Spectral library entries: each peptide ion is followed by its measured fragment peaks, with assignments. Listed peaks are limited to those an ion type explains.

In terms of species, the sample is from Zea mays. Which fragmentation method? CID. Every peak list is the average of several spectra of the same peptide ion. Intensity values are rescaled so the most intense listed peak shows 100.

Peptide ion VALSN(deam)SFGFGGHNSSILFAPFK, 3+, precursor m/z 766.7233
284.196  10 b3+
371.221  6 b4+
391.226  16 y3+
462.263  7 y4+
588.261  5 b12++
609.329  9 y5+
687.853  11 y13++
710.013  20 y20+++
710.347  39 y20+++ M+1
722.412  6 y6+
760.705  7 precursor-H2O+++
761.046  12 precursor-NH3+++
761.386  18 y14++
789.896  17 y15++
863.430  16 y16++
863.931  21 y16++ M+1
906.947  16 y17++
922.524  6 y8+
955.943  5 y18-NH3++
964.460  46 y18++
998.965  7 y19-H2O++
999.464  12 y19-NH3++
1007.975  100 y19++
1055.505  5 y20-H2O++
1064.515  53 y20++
1100.032  25 y21++
Confidence: confident

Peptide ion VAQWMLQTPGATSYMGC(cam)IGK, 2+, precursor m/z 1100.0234
299.165  13 b3+
457.248  10 a4+
485.243  24 b4+
517.215  9 int(AQWM)
534.262  22 y5+
588.287  9 a5+
616.282  53 b5+
665.302  19 y6+
701.370  11 a6+
712.339  8 b6-NH3+
729.365  62 b6+
828.363  11 y7+
829.427  8 a7+
840.396  9 b7-NH3+
857.421  64 b7+
915.394  14 y8+
930.475  8 a8+
940.458  29 b8-H2O+
950.928  13 y17++
958.468  100 b8+
1014.958  13 y18++
1016.445  21 y9+
1091.004  29 precursor-H2O++
1091.504  44 precursor-NH3++
1144.500  7 y11+
1241.549  87 y12+
1342.598  31 y13+
1470.656  13 y14+
1583.743  7 y15+
Confidence: confident

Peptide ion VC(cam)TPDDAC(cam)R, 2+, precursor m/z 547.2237
232.106  5 a2+
361.146  6 b3+
367.147  6 y6++
406.172  6 y3+
408.660  7 y7-H2O++
497.686  3 y8++
521.211  8 y4+
538.710  5 precursor-NH3++
636.227  11 y5+
716.253  7 y6-NH3+
733.280  100 y6+
816.320  6 y7-H2O+
817.308  3 y7-NH3+
834.326  74 y7+
994.355  8 y8+
Confidence: confident

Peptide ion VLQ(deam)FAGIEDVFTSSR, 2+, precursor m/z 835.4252
342.198  19 b3+
349.178  27 y3+
489.262  23 b4+
560.302  27 b5+
597.288  23 y5+
617.319  32 b6+
678.331  29 y6-H2O+
696.350  31 y6+
730.409  22 b7+
811.380  35 y7+
826.413  17 precursor-H2O++
940.429  78 y8+
1110.528  100 y10+
1181.565  37 y11+
Confidence: confident